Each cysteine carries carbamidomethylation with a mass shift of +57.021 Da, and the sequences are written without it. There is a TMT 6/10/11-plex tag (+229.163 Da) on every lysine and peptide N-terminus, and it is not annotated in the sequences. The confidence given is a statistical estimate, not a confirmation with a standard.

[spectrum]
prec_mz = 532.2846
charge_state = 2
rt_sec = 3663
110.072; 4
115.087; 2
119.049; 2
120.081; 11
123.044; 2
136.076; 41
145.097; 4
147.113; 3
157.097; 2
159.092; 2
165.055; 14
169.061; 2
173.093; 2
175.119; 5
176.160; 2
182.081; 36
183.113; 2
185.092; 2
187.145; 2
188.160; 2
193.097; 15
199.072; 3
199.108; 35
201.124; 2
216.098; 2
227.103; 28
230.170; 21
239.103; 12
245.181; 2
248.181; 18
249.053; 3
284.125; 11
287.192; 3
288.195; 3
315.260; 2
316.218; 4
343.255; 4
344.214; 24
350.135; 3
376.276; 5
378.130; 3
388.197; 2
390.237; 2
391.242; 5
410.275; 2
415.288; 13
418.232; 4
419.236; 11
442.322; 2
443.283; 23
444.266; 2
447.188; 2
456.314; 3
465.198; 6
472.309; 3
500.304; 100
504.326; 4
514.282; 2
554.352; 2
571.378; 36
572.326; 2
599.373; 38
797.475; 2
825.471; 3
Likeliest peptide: NVGVPEGY
Confidence in the match: very high
Modified residues: only the fixed ones
Chemical formula: C45[13C]4H75N10[15N]O15
Backbone bonds with an ion: 6 of 7
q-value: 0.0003
Species: Drosophila melanogaster
Precursor neutral mass: 1062.555 Da
Termini: one end was not made by the enzyme
Stretches of unproven order: P5-E6
Annotated peaks:
m/z 182.081: y1+
m/z 239.103: y2+
m/z 465.198: y4+
m/z 344.214: b1+
m/z 443.283: b2+
m/z 500.304: b3+
m/z 599.373: b4+
m/z 825.471: b6+
m/z 350.135: y3-H2O+
m/z 447.188: y4-H2O+
m/z 316.218: a1+
m/z 415.288: a2+
m/z 472.309: a3+
m/z 571.378: a4+
m/z 797.475: a6+
m/z 157.097: internal VG
m/z 199.108: internal PE-CO
m/z 227.103: internal PE
m/z 284.125: internal PEG
m/z 136.076: immonium Y
m/z 230.170: cleaved tag

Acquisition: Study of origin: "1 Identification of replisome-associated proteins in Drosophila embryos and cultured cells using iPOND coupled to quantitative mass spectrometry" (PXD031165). In terms of species, the sample is from Drosophila melanogaster. The sample: extract: iPOND streptavidin pull-down of EdU-labelled nascent chromatin; multiplexed conditions: EdU pulse and thymidine chase replicates. Proteins were proteolysed with trypsin. Fragmentation | HCD.